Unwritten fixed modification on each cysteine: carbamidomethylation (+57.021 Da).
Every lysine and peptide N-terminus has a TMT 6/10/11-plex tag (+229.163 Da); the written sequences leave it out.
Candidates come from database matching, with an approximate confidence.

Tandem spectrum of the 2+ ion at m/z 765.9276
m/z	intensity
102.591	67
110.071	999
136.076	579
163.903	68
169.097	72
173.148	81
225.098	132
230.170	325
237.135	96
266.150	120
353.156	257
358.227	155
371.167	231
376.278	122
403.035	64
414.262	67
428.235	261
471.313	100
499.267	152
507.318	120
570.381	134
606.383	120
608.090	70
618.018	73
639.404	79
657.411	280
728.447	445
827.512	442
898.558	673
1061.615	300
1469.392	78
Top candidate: QIVSAVAYVHSQ
Match confidence: 0.99
PTMs: only the fixed ones
Formula: C66[13C]4H112N17[15N]O20
Theoretical neutral mass: 1529.8405 Da
Share of listed intensity explained: 77%
Bond coverage: 9 of 11
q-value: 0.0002
Species: Homo sapiens
Termini: one end was not made by the enzyme
Order not shown by the fragments: H10-Q12
Fragment assignments: 110.071 immonium H, 136.076 immonium Y, 225.098 int(HS), 230.170 whole tag, 237.135 int(VH), 353.156 y3-H2O, 358.227 b1, 371.167 y3, 471.313 b2, 570.381 b3, 639.404 b4-H2O, 657.411 b4, 728.447 b5, 827.512 b6, 898.558 b7, 1061.615 b8

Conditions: Material from Homo sapiens was analysed. Sample details: material: lysate mix of HEK293, K-562, HepG2 cells and placenta; method: kinobeads pull-down, TMT labelled. The proteins had been digested by trypsin.